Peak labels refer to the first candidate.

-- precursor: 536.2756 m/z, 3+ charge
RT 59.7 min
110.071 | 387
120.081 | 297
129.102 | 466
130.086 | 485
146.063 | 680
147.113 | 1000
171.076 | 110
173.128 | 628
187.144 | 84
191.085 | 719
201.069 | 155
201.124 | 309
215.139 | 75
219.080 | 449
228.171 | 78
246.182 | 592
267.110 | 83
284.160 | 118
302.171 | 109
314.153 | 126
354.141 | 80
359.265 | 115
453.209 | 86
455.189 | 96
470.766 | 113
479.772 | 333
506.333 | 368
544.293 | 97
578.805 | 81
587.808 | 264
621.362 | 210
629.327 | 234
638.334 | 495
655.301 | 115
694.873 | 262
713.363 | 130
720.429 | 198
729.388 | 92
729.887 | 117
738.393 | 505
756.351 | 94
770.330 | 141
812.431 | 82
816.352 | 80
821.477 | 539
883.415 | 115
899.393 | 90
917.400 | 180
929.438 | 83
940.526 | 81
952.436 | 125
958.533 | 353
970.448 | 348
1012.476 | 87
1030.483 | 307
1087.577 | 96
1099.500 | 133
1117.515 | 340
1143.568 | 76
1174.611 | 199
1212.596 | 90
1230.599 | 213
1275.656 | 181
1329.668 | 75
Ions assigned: 147.113 [y1+ +K], 246.182 [y2+ +V], 359.265 [y3+ +L], 506.333 [y4+ +F], 621.362 [y5+ +D], 720.429 [y6+ +V], 821.477 [y7+ +T], 958.533 [y8+ +H], 479.772 [y8++], 1087.577 [y9+ +E], 544.293 [y9++], 1174.611 [y10+ +S], 587.808 [y10++], 1275.656 [y11+ +T], 638.334 [y11++], 694.873 [y12++ +L], 738.393 [y13++ +S], 219.080 [b2+ +MS], 129.102 [y1-H2O+], 130.086 [y1-NH3+], 228.171 [y2-H2O+], 940.526 [y8-H2O+], 470.766 [y8-H2O++], 578.805 [y10-H2O++], 629.327 [y11-H2O++], 729.388 [y13-H2O++], 201.069 [b2-H2O+], 314.153 [b3-H2O+], 191.085 [a2+], 173.128 [internal-SL-CO], 187.144 [internal-LT-CO], 201.124 [internal-SL], 215.139 [internal-LT], 267.110 [internal-EH], 284.160 [internal-SLT-H2O], 302.171 [internal-SLT], 354.141 [internal-SEH], 453.209 [internal-HTVD], 455.189 [internal-TSEH], 110.071 [imm. H], 120.081 [imm. F], 729.887 [y13-H2O++ M+1]
Sequence: MSLTSEHTVDFLVK
P(correct): 0.99
Formula: C71H115N17O23S
Monoisotopic mass: 1605.8072 Da
Error: -1.4 ppm
Explained intensity: 75%
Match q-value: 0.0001
From protein: Trigger factor (tig, A0A857DJN7)

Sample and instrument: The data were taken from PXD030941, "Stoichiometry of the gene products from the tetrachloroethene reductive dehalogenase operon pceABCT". Species sampled: Dehalobacter restrictus. Proteolysis: trypsin. Fragmentation was carried out by HCD, with Orbitrap Exploris 480 as the instrument.